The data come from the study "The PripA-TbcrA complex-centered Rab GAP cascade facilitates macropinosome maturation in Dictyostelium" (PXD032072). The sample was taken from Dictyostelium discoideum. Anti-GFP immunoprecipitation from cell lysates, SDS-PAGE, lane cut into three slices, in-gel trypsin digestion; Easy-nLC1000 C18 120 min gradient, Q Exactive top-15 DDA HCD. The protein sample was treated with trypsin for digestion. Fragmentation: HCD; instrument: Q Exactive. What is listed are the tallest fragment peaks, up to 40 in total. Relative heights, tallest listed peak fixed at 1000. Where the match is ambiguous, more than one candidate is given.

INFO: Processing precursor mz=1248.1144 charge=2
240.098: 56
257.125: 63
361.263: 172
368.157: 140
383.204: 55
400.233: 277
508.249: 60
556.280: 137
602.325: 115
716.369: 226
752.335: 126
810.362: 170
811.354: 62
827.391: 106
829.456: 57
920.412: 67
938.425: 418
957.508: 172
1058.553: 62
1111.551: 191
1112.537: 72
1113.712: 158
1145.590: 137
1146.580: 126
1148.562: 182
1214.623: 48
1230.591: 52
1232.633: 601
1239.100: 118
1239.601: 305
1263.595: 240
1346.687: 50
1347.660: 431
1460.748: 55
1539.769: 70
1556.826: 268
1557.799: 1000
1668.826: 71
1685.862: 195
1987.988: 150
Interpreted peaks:
m/z 400.23: y3 +PQR
m/z 602.33: y5 +TT
m/z 716.37: y6 +N
m/z 829.46: y7 +I
m/z 957.51: y9 +GA
m/z 1058.55: y10 +T
m/z 1145.59: y11 +S
m/z 1232.63: y12 +S
m/z 1347.66: y13 +N[Deamidated]
m/z 1460.75: y14 +L
m/z 1557.80: y15 +P
m/z 1685.86: y16 +Q
m/z 1987.99: y19 +SSQ
m/z 508.25: b4
m/z 810.36: b7 +SSQ
m/z 938.43: b8 +Q
m/z 1148.56: b10 +PL
m/z 1263.60: b11 +N[Deamidated]
m/z 383.20: y3-NH3
m/z 1214.62: y12-H2O
m/z 1539.77: y15-H2O
m/z 1668.83: y16-NH3
m/z 920.41: b8-H2O
m/z 1239.10: precursor-H2O^2+
m/z 1239.60: precursor-NH3^2+
m/z 257.13: internal QQ
Peptide call: KYSESSQQPLN[Deamidated]SSTGAINTTPQR
Probability: 99%
Elemental formula: C103H167N31O41 | Precursor error: +8.3 ppm | Share of listed intensity explained: 76% | Taxon: Dictyostelium discoideum | Precursor neutral mass: 2494.214 Da | Order taken from the database: K1-E4, S5-Q7, G15-A16, P21-R23